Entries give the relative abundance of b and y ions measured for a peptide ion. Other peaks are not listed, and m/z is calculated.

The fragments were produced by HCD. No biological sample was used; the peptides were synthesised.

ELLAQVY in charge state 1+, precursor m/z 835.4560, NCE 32
182.081	41	y1
243.134	100	b2
281.150	21	y2
356.218	69	b3
427.255	44	b4
555.314	21	b5
654.382	16	b6

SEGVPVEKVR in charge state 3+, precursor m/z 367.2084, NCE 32
175.119	16	y1
217.082	14	b2
274.103	4	b3
274.187	6	y2
315.700	5	y5²⁺
364.227	100	y6²⁺
373.172	2	b4
402.282	19	y3
413.761	1	y7²⁺
531.325	65	y4
630.393	39	y5
727.446	57	y6

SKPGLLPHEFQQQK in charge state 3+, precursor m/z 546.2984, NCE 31
147.113	8	y1
216.134	36	b2
275.171	3	y2
403.230	2	y3
472.733	7	y7²⁺
521.259	28	y8²⁺
531.289	3	y4
577.801	7	y9²⁺
634.343	4	y10²⁺
662.854	13	y11²⁺
678.357	13	y5
711.380	100	y12²⁺
807.400	14	y6
944.458	8	y7
1041.511	84	y8
1154.595	5	y9

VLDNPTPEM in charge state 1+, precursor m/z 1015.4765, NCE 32
213.160	15	b2
279.101	6	y2
328.187	11	b3
376.154	100	y3
442.230	29	b4
477.201	8	y4
539.282	9	b5
574.254	20	y5
640.330	15	b6
688.297	2	y6

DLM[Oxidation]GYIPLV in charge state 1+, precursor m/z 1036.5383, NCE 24
328.223	17	y3
376.154	5	b3
433.175	5	b4
441.307	12	y4
596.238	74	b5
709.323	100	b6
806.375	4	b7
808.427	1	y7
919.459	9	b8

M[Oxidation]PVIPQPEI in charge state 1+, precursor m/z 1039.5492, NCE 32
245.095	23	b2
344.164	46	b3
358.197	100	y3
457.248	32	b4
486.256	2	y4
554.301	2	b5
583.309	37	y5
682.359	5	b6
696.393	7	y6

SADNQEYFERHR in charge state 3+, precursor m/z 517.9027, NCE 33
159.076	21	b2
175.119	13	y1
234.643	2	y3²⁺
274.103	4	b3
312.178	4	y2
372.699	4	y5²⁺
454.230	14	y6²⁺
468.279	4	y3
518.752	15	y7²⁺
582.781	16	y8²⁺
639.802	44	y9²⁺
689.295	13	b11²⁺
697.316	100	y10²⁺
732.834	15	y11²⁺

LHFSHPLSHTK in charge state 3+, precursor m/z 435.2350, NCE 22
147.113	6	y1
248.160	7	y2
251.150	44	b2
311.658	13	b5²⁺
341.698	93	y6²⁺
360.185	2	b6²⁺
398.219	12	b3
410.227	11	y7²⁺
416.727	3	b7²⁺
453.743	7	y8²⁺
472.251	13	y4
485.251	3	b4
527.277	100	y9²⁺
528.772	4	b9²⁺
579.296	8	b10²⁺
585.336	6	y5
595.807	23	y10²⁺
622.310	22	b5
682.388	28	y6

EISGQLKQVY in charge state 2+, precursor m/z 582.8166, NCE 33
182.081	100	y1
243.134	38	b2
281.150	22	y2
537.303	28	y4
628.330	14	b6
884.484	51	b8
922.499	45	y8
983.552	29	b9

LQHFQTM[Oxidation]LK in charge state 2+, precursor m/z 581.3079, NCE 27
147.113	5	y1
242.150	19	b2
260.197	3	y2
379.209	17	b3
407.232	2	y3
460.737	100	y7²⁺
508.280	5	y4
524.766	7	y8²⁺
526.277	3	b4
636.339	8	y5
654.336	2	b5
783.407	16	y6
902.419	2	b7
920.466	24	y7
1015.503	2	b8